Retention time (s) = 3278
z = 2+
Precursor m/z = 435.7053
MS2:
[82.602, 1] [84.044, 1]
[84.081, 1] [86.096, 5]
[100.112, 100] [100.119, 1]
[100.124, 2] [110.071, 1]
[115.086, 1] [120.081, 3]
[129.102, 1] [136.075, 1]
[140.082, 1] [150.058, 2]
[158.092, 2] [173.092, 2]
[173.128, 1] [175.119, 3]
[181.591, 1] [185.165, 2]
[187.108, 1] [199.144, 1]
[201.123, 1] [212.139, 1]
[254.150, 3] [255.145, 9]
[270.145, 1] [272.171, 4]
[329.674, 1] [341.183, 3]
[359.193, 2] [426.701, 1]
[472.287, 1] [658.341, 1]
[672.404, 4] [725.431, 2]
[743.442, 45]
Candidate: VPENPPSM
Conf.: less likely
Measured neutral mass: 869.396 Da
Marked peaks: 150.058 -> y1; 426.701 -> parent-H2O++; 84.044 -> imm(E-H2O)

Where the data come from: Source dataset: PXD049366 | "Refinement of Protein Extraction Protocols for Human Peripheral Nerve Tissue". Sample species: Homo sapiens. Peptides were generated by digestion with trypsin. Mass spectrometer Orbitrap Eclipse, fragmentation HCD.